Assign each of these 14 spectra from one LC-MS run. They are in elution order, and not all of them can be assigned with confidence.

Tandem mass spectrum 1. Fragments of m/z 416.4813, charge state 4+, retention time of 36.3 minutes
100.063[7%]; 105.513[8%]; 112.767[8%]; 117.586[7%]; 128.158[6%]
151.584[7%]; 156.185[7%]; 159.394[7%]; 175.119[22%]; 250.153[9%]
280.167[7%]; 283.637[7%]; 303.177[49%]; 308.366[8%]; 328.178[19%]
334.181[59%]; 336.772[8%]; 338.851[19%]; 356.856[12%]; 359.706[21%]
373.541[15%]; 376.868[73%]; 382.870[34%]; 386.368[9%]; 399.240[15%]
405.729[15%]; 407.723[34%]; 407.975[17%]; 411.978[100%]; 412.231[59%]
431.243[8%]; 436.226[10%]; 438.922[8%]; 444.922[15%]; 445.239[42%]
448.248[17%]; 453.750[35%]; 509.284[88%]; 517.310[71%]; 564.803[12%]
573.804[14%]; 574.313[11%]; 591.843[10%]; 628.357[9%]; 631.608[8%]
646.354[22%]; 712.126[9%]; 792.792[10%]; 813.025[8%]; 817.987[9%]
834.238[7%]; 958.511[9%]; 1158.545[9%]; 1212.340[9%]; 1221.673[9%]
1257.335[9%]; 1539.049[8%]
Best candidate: RRYLENGKETLQR, probability 0.90
Matched peaks:
175.119: y1
250.153: y4-H2O²⁺
303.177: y2
359.706: b5²⁺
382.870: b9³⁺
399.240: y3-NH3
407.723: b6-H2O²⁺
411.978: parent-H2O⁴⁺
412.231: parent-NH3⁴⁺
436.226: b7-H2O²⁺
445.239: b7²⁺
509.284: b8²⁺
517.310: y4
564.803: b9-H2O²⁺
573.804: b9²⁺
646.354: y5

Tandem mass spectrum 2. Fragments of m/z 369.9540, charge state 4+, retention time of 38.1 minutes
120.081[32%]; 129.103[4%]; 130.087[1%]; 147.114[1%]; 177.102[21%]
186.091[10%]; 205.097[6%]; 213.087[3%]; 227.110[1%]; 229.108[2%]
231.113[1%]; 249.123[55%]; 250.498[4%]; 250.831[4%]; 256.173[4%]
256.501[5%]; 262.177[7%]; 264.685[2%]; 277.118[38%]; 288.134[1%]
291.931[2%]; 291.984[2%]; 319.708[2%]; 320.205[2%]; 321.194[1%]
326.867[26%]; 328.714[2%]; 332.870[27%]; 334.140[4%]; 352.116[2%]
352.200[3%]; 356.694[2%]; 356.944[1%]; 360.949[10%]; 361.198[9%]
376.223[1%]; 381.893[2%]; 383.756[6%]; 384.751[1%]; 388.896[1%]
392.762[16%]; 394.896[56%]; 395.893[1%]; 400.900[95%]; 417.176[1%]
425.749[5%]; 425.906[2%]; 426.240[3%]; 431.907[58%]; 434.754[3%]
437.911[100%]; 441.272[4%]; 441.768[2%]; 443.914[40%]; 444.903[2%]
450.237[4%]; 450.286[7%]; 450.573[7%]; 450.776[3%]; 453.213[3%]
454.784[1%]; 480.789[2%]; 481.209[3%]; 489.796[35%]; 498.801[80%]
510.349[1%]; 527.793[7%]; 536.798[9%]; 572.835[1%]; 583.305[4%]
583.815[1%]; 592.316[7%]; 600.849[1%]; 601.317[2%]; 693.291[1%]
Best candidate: FEGFPDKQPRKK, probability 0.99
Matched peaks:
120.081: imm. F
129.103: y1-H2O
130.087: y1-NH3
147.114: y1
177.102: internal GF-CO
205.097: internal GF
213.087: internal PD
249.123: a2
256.173: y4-NH3²⁺
262.177: y6³⁺
264.685: y4²⁺
277.118: b2
320.205: y5-NH3²⁺
328.714: y5²⁺
332.870: y8³⁺
334.140: b3
381.893: y9³⁺
392.762: y6²⁺
400.900: y10³⁺
417.176: internal GFPD
441.272: y7-H2O²⁺
443.914: y11³⁺
453.213: a4
481.209: b4
489.796: y8-H2O²⁺
498.801: y8²⁺
510.349: y4-H2O
600.849: y10²⁺
693.291: b6

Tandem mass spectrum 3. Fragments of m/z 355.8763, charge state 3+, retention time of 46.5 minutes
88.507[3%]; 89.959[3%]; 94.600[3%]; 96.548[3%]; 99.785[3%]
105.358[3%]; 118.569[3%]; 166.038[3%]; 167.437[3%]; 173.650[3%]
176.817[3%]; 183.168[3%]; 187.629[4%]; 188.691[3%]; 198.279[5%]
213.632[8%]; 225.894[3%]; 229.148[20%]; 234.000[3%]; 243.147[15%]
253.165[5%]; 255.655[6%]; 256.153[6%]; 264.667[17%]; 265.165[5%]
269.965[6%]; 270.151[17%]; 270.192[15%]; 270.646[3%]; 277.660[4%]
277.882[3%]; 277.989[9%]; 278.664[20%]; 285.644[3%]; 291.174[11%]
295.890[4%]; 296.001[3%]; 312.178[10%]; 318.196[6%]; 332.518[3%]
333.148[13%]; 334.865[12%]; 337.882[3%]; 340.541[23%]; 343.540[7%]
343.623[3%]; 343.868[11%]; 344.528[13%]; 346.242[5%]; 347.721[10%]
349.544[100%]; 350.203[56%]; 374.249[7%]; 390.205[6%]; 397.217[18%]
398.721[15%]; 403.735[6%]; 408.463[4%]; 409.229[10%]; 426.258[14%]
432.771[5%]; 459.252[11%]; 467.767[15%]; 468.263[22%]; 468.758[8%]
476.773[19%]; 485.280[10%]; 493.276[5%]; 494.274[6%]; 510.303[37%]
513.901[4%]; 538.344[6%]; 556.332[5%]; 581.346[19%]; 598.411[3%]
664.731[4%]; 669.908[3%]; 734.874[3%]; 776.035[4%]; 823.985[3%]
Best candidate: IRSQAIHQL, probability 0.99
Matched peaks:
243.147: b4²⁺
253.165: b2-NH3
255.655: y4²⁺
270.151: b5-NH3²⁺
270.192: b2
278.664: b5²⁺
291.174: y5²⁺
350.203: parent-NH3³⁺
390.205: y7-NH3²⁺
397.217: y3
398.721: y7²⁺
403.735: b7²⁺
459.252: b8-NH3²⁺
467.767: b8²⁺
468.263: b4-NH3
476.773: y8²⁺
485.280: b4
493.276: y4-NH3
510.303: y4
581.346: y5

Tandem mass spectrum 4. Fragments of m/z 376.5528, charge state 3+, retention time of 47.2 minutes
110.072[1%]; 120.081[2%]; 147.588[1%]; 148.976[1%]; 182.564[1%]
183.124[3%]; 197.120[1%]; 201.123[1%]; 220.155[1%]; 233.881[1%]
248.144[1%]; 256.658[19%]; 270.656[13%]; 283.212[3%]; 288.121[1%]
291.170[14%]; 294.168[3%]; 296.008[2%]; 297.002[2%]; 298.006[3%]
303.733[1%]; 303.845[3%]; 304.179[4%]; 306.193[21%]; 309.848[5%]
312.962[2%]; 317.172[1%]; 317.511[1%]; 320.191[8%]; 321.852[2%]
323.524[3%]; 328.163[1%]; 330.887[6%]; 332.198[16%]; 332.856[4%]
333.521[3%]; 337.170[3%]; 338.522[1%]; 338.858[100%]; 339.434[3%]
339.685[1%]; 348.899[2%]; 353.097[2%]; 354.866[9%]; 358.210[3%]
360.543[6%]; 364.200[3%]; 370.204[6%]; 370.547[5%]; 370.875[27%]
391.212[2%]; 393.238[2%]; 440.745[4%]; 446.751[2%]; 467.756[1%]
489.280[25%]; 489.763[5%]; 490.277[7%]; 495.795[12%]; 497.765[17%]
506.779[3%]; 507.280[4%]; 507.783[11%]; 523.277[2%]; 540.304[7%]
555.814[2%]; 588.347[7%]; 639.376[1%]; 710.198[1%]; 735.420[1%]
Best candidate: HRVFVNRSL, probability 0.99
Matched peaks:
110.072: imm. H
120.081: imm. F
147.588: b2²⁺
197.120: b3²⁺
201.123: y2-H2O
270.656: b4²⁺
294.168: b2
320.191: b5²⁺
358.210: y3-NH3
370.547: parent-H2O³⁺
370.875: parent-NH3³⁺
393.238: b3
446.751: b7-NH3²⁺
489.280: y4
495.795: y8²⁺
523.277: b4-NH3
540.304: b4
588.347: y5
639.376: b5
735.420: y6

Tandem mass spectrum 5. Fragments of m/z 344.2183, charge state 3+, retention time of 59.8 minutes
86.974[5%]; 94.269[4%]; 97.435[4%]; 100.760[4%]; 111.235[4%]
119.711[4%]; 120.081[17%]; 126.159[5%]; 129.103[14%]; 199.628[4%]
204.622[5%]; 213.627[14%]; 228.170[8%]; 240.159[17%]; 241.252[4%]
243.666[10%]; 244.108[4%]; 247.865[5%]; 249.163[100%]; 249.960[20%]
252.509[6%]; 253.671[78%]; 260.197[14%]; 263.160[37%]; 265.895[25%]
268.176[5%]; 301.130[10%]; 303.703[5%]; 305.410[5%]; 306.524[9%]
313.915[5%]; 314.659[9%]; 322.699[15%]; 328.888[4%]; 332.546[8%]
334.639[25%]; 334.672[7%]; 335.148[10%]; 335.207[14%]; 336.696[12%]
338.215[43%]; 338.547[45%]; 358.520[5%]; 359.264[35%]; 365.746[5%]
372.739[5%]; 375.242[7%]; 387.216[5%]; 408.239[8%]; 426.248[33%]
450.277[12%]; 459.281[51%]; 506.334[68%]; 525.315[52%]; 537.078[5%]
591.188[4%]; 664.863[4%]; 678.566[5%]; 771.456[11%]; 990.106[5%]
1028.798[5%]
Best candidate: ASLPRVFKL, probability 0.35
Matched peaks:
120.081: imm. F
253.671: y4²⁺
260.197: y2
263.160: b5²⁺
338.215: parent-H2O³⁺
338.547: parent-NH3³⁺
375.242: internal VFK
450.277: b8²⁺
506.334: y4
525.315: b5
771.456: b7

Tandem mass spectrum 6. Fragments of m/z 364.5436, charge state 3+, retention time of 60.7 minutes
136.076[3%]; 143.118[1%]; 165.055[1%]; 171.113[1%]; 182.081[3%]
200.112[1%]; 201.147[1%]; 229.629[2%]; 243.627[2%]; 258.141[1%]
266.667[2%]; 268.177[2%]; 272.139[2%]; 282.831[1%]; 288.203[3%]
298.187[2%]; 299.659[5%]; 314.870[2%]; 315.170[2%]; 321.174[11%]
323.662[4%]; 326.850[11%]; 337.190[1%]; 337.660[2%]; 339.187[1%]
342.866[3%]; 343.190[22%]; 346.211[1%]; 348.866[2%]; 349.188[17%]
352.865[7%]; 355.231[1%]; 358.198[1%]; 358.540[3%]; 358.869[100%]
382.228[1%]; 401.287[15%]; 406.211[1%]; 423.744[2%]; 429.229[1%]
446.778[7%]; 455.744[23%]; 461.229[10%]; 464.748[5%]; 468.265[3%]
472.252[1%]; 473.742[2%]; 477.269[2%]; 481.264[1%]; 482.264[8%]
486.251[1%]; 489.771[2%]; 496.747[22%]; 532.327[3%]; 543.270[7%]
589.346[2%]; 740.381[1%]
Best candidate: KRMSGMIRL, probability 0.99
Matched peaks:
200.112: b3-NH3²⁺
201.147: y3²⁺
243.627: b4-NH3²⁺
266.667: y4²⁺
268.177: b2-NH3
272.139: b5-NH3²⁺
288.203: y2
337.660: b6-NH3²⁺
358.540: parent-H2O³⁺
358.869: parent-NH3³⁺
401.287: y3
472.252: b8-NH3²⁺
482.264: y8²⁺
486.251: b4-NH3
532.327: y4
543.270: b5-NH3
589.346: y5

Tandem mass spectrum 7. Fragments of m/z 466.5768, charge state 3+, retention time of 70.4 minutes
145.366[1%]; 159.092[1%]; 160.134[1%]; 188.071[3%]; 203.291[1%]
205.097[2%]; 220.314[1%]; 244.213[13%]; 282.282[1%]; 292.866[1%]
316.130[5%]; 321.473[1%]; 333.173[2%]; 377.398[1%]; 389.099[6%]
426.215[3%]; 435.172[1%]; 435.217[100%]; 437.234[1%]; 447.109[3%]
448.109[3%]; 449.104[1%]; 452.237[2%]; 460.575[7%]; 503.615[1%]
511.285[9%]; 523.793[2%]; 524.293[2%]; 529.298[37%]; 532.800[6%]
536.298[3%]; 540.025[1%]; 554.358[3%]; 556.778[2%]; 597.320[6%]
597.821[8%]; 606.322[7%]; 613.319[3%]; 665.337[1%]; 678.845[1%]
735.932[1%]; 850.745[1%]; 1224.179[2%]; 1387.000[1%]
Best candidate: ATIKDIREHEW, probability 0.99
Matched peaks:
159.092: imm. W
205.097: y1
316.130: y2-H2O
426.215: y6-H2O²⁺
435.217: y6²⁺
460.575: parent-H2O³⁺
511.285: b5-H2O
523.793: b9-H2O²⁺
524.293: b9-H2O²⁺ 13C
529.298: b5
532.800: b9²⁺
536.298: internal IREH
556.778: y8²⁺
597.320: b10²⁺
597.821: b10²⁺ 13C
613.319: y9²⁺

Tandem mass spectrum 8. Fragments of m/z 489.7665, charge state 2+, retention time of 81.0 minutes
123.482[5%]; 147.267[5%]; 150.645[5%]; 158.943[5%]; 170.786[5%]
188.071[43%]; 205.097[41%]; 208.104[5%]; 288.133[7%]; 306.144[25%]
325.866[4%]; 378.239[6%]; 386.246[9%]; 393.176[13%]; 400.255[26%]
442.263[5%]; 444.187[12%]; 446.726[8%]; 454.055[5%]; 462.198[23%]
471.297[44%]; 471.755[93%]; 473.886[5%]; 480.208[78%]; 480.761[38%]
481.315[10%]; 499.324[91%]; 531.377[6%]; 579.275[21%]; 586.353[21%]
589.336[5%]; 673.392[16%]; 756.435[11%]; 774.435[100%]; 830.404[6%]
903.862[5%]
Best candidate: KTGLVSSTW, probability 0.99
Matched peaks:
205.097: y1
288.133: y2-H2O
306.144: y2
393.176: y3
400.255: b4
462.198: y4-H2O
480.208: y4
480.761: parent-H2O²⁺
481.315: b5-H2O
499.324: b5
579.275: y5
586.353: b6
673.392: b7
774.435: b8

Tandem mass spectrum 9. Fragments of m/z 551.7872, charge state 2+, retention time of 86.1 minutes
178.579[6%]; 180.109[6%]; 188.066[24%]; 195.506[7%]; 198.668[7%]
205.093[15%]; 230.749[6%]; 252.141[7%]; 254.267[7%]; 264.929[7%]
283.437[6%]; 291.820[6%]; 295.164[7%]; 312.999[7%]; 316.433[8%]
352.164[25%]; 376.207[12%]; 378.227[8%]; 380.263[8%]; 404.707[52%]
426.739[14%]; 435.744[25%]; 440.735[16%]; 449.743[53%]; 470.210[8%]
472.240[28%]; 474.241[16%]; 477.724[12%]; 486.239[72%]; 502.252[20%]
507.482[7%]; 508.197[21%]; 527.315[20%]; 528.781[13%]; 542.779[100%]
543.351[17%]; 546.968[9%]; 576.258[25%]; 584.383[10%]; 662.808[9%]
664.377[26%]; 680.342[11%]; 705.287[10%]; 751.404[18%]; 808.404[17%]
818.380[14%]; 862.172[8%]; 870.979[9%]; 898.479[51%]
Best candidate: VGKIEHSFW, probability 0.99
Matched peaks:
205.093: y1
352.164: y2
376.207: b7²⁺
380.263: b4-H2O
440.735: b8-H2O²⁺
449.743: b8²⁺
502.252: y8²⁺
527.315: b5
542.779: parent-H2O²⁺
576.258: y4
664.377: b6
705.287: y5
751.404: b7
818.380: y6
898.479: b8

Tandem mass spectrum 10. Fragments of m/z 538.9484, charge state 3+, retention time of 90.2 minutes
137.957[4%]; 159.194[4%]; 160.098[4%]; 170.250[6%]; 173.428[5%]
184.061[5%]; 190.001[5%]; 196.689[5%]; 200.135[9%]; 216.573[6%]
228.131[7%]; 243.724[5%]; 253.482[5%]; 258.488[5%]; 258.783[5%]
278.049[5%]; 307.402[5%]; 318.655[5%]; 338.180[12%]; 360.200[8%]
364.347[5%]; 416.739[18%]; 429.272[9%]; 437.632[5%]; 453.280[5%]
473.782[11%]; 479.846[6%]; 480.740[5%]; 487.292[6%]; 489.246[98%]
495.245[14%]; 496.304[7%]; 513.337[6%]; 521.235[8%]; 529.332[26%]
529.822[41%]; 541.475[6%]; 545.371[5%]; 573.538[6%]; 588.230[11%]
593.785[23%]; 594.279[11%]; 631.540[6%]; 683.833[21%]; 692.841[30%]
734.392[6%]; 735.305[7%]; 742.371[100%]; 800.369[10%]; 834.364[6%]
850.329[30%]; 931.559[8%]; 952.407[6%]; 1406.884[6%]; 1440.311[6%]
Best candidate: FKRGADPGMPEPTVL, probability 0.90
Matched peaks:
338.180: b6²⁺
429.272: y4
480.740: b9²⁺
593.785: b11²⁺
683.833: b13-H2O²⁺
692.841: b13²⁺
734.392: y14²⁺
742.371: b14²⁺

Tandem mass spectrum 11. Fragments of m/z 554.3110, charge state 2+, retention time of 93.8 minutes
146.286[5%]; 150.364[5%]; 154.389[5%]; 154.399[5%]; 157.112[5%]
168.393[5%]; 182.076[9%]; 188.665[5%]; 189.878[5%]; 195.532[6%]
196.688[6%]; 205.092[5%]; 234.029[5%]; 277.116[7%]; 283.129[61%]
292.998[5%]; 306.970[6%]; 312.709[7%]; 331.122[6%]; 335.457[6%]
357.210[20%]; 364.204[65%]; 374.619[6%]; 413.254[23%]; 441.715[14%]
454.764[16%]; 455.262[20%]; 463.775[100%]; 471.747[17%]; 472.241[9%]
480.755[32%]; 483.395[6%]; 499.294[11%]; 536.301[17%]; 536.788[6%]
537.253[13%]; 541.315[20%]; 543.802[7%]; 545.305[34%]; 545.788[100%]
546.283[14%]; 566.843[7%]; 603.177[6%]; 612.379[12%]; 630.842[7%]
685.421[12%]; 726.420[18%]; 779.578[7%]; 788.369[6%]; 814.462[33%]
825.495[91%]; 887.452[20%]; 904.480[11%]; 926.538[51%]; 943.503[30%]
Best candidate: RTIQLNVTY, probability 0.98
Matched peaks:
283.129: y2
413.254: b7²⁺
454.764: b8-H2O²⁺
455.262: b8-NH3²⁺
463.775: b8²⁺
499.294: b4
545.305: parent-H2O²⁺
545.788: parent-NH3²⁺
612.379: b5
726.420: b6
825.495: b7
926.538: b8

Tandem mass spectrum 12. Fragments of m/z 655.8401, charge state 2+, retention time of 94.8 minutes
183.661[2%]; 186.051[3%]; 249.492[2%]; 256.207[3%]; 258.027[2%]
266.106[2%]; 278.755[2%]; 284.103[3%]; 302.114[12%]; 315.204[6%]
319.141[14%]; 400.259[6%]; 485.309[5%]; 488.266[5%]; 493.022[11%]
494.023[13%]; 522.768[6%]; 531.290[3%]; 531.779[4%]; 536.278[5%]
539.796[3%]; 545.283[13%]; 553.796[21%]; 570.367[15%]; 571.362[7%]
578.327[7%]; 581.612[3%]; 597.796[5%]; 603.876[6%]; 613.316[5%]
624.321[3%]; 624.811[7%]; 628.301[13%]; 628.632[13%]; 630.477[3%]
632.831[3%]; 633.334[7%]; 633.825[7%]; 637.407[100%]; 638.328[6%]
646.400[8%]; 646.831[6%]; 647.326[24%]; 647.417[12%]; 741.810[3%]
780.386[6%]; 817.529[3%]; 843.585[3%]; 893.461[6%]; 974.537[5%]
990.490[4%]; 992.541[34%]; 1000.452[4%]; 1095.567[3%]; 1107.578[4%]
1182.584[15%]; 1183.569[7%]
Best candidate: KSFSKSDLVNW, probability 0.99
Matched peaks:
302.114: y2-NH3
319.141: y2
488.266: b9-NH3²⁺
531.290: y4
545.283: b10-NH3²⁺
553.796: b10²⁺
578.327: b5
628.301: y5-H2O
646.831: parent-H2O²⁺
647.326: parent-NH3²⁺
780.386: b7
893.461: b8
974.537: b9-H2O
992.541: b9
1095.567: y9
1182.584: y10

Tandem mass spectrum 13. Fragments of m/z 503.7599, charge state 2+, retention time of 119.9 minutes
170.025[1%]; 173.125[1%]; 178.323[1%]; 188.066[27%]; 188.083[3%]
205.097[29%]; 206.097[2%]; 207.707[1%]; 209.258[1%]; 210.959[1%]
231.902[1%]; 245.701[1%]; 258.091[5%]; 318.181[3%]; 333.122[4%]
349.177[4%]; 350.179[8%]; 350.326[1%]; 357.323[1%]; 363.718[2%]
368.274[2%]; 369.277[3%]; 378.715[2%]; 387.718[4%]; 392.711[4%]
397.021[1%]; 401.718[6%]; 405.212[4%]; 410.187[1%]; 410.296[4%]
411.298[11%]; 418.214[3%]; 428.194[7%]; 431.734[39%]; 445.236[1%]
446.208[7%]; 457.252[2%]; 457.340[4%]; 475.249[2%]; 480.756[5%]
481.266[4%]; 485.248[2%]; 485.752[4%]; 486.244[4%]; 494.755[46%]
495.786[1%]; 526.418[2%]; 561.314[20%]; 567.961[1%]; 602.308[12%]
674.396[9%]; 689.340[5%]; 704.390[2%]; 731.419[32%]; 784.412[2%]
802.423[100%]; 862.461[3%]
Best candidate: GSMGLRSLW, probability 0.99
Matched peaks:
205.097: y1
258.091: b3-H2O
318.181: y2
333.122: b4
392.711: b8-H2O²⁺
401.718: b8²⁺
405.212: y3
418.214: a5
428.194: b5-H2O
431.734: y7²⁺
446.208: b5
475.249: y8²⁺
494.755: parent-H2O²⁺
561.314: y4
602.308: b6
674.396: y5
689.340: b7
731.419: y6
784.412: b8-H2O
802.423: b8
862.461: y7

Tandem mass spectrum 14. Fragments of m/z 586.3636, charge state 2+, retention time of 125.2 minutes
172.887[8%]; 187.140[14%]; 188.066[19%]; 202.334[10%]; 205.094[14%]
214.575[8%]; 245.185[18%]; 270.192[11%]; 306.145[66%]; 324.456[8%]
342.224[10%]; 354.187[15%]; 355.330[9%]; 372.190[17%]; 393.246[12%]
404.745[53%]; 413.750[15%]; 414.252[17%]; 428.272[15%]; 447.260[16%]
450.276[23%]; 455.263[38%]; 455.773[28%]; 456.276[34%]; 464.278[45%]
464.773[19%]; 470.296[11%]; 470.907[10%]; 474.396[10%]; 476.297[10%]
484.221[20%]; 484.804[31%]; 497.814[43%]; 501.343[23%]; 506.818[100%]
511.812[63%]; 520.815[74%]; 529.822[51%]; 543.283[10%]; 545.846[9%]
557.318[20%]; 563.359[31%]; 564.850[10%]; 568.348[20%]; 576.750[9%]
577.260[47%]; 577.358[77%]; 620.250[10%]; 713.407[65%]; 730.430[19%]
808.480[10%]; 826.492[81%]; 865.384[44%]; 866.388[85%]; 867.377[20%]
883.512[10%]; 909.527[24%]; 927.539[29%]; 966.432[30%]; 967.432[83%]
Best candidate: RLWEKLTLL, probability 0.98
Matched peaks:
245.185: y2
270.192: b2
404.745: b6-H2O²⁺
413.750: b6²⁺
428.272: a3
456.276: b3
464.278: b7²⁺
511.812: b8-H2O²⁺
520.815: b8²⁺
577.358: parent-H2O²⁺
713.407: b5
808.480: b6-H2O
826.492: b6
909.527: b7-H2O
927.539: b7

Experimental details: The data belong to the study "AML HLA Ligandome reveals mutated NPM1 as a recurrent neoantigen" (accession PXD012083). The sample was taken from Homo sapiens. The study profiles HLA class I and class II (HLA-DR) ligandomes of primary acute myeloid leukemia tumor samples and two AML cell lines to look for endogenous neoantigens from recurrent shared mutations such as NPM1. Thirteen patient PBMC samples were each measured three times with complementary acquisition methods on an Orbitrap Elite, and the cell lines were measured on a Fusion Lumos. Experimental condition: material: peripheral blood mononuclear cells; clinical group: acute myeloid leukemia; extract: HLA-bound peptides (immunoprecipitation). The peptides were not produced by a protease digestion step. Fragmentation used: CID.